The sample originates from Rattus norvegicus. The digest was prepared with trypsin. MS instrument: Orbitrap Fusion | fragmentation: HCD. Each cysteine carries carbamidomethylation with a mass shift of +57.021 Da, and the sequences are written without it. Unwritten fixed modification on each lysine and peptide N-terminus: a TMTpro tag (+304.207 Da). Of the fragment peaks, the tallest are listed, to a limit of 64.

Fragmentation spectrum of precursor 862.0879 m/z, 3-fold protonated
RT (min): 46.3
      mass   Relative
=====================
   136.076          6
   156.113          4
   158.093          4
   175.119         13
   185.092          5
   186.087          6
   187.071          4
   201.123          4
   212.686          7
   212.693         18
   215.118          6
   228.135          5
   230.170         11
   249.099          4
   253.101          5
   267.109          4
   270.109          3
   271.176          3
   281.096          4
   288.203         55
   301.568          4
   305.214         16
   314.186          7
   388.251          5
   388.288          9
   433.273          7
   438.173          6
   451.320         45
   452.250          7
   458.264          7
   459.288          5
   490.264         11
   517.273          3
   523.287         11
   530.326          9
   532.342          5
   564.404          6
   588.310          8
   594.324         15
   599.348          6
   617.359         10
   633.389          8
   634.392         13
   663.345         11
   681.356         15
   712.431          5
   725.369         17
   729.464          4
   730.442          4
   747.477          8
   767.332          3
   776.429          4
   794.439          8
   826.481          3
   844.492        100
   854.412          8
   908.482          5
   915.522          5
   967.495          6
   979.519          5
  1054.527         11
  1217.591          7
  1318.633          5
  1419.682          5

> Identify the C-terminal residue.
Arginine, written R.

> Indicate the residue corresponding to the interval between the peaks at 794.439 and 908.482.
The gap comes to 114.043. The residue that fits is asparagine (N), residue mass 114.043.

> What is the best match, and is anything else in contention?
M[+15.9949]AASLNAGETTYSLEHANDLR
Probability: 90%

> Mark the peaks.
288.203 (y2), 725.369 (y6), 305.214 (intact tag), 594.324 (b3), 681.356 (b4), 175.119 (y1), 663.345 (b4-H2O), 1054.527 (y9), 523.287 (b2), 617.359 (b4-CH4SO), 530.326 (b3-CH4SO), 854.412 (y7), 794.439 (b5), 588.310 (y5), 452.250 (b1), 1217.591 (y10), 967.495 (y8), 136.076 (immonium Y), 438.173 (int(HAND)), 908.482 (b6), 915.522 (b7-CH4SO), 459.288 (b2-CH4SO), 1419.682 (y12), 979.519 (b7), 1318.633 (y11), 158.093 (y1-NH3), 776.429 (b5-H2O), 730.442 (b5-CH4SO), 517.273 (y4), 271.176 (y2-NH3)

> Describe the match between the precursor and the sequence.
Theory gives m/z 862.0926; the error is then -5.5 ppm.

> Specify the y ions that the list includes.
y1, y2, y4, y5, y6, y7, y8, y9, y10, y11 and y12.